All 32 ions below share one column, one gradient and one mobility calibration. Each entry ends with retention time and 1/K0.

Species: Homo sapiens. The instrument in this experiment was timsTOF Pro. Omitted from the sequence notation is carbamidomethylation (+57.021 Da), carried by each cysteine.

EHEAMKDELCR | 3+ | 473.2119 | 20.7 min | 0.767
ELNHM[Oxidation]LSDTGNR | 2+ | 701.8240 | 20.9 min | 0.957
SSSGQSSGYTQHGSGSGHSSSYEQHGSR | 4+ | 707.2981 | 13.9 min | 0.913
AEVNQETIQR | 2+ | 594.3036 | 24.4 min | 0.885
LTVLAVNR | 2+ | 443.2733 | 34.1 min | 0.791
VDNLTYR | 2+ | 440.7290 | 26.3 min | 0.764
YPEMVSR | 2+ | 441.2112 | 29.9 min | 0.785
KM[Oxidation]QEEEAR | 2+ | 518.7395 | 16.3 min | 0.868
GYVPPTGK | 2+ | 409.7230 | 23.3 min | 0.775
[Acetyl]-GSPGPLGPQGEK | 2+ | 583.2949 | 35.6 min | 0.892
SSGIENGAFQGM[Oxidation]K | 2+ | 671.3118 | 30.6 min | 0.925
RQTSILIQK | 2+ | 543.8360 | 24.3 min | 0.879
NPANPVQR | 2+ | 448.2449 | 17.9 min | 0.799
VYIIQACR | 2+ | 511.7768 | 39.2 min | 0.853
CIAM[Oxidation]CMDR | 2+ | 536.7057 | 25.5 min | 0.846
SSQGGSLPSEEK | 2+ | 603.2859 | 19.8 min | 0.874
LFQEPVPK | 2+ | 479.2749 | 40.4 min | 0.809
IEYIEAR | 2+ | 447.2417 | 33.8 min | 0.816
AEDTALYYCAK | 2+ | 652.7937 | 36.9 min | 0.942
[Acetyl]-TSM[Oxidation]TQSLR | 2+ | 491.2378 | 28.1 min | 0.833
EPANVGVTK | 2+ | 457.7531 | 20.0 min | 0.801
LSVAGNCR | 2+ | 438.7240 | 19.6 min | 0.774
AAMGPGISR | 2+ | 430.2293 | 25.5 min | 0.779
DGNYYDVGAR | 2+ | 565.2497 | 34.7 min | 0.848
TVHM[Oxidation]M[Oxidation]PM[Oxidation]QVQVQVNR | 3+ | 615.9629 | 28.9 min | 0.814
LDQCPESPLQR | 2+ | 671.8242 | 36.5 min | 0.922
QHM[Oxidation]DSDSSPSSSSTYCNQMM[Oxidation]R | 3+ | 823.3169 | 25.9 min | 0.893
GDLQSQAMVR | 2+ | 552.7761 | 31.3 min | 0.871
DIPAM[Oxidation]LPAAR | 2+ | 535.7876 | 46.3 min | 0.848
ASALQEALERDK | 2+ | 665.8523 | 48.8 min | 0.949
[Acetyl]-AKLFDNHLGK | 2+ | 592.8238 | 32.3 min | 0.882
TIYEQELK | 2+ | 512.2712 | 34.6 min | 0.851